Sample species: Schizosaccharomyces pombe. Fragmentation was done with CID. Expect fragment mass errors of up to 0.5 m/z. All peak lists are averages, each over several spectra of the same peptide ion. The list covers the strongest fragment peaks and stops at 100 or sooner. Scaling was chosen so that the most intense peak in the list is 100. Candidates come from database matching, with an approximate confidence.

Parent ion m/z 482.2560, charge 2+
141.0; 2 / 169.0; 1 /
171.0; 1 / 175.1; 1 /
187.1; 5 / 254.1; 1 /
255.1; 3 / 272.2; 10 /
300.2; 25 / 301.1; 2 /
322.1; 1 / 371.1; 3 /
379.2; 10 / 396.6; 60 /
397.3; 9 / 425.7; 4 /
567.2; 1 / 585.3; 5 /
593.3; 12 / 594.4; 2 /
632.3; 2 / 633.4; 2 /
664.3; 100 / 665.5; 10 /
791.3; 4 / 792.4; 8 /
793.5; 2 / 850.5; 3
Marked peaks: [(175.1, "y1"), (272.2, "a2"), (300.2, "b2"), (371.1, "b3"), (379.2, "y3"), (425.7, "y7^2+"), (585.3, "b5"), (593.3, "y5"), (594.4, "y5 13C"), (664.3, "y6"), (850.5, "y7")]
Suggested sequence: LWADVGFR
Estimated confidence: 0.99
Formula: C46H66N12O11; Calculated monoisotopic mass: 962.4974 Da; Intensity explained: 60%; Protein's organism: Schizosaccharomyces pombe; Order not fixed by the main ion series: D4-V5, G6-F7